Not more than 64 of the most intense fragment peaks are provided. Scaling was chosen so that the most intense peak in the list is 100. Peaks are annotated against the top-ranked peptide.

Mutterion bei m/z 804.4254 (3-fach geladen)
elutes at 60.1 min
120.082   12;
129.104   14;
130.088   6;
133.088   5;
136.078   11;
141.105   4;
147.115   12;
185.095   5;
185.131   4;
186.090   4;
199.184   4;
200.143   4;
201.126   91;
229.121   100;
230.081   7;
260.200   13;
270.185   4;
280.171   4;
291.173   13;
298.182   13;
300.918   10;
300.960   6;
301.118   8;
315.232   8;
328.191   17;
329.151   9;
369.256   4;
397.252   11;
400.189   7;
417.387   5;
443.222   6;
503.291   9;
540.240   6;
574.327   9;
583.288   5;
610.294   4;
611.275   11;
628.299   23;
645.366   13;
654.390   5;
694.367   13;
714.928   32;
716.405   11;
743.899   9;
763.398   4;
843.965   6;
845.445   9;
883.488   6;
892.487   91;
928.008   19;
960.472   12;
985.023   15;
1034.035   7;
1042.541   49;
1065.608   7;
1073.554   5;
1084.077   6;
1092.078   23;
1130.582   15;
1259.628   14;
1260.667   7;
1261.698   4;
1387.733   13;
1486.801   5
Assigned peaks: y1-H2O 129.104; y1-NH3 130.088; y1 147.115; internal PS 185.095; internal NA 186.090; a2 201.126; b2 229.121; internal DN 230.081; y2 260.200; internal PSI-H2O 280.171; internal PSI 298.182; internal DNA 301.118; b3 328.191; internal VDN 329.151; internal PSIV 397.252; internal VDNA 400.189; b4 443.222; y4 503.291; b5-NH3 540.240; y5 574.327; b6-H2O 610.294; b6-NH3 611.275; b6 628.299; y6 645.366; internal PSIVKE 654.390; y13^2+ 694.367; y7 716.405; y14^2+ 743.899; y16^2+ 843.965; y8 845.445; y17-H2O^2+ 883.488; y17^2+ 892.487; y18^2+ 928.008; y9 960.472; y19^2+ 985.023; y20-NH3^2+ 1034.035; y20^2+ 1042.541; y10 1073.554; y21^2+ 1092.078; y11 1130.582; y12 1259.628; y13 1387.733; y14 1486.801
Likeliest peptide: DLVDNAPSIVKEGLDEAAANELK
Chance of being right: 99%
Molecular formula: C103H171N27O39
Monoisotopic mass: 2410.2227 Da
Intensity explained: 82%
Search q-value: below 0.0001
Observed mass: 2410.254 Da

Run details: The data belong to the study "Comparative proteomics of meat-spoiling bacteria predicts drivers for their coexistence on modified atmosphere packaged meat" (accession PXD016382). Sample details: material: bacterial cells; medium: meat simulation medium; time: exponential growth phase. The proteins had been digested by trypsin. Mass spectrometer: Q Exactive HF-X. Fragmentation method: HCD.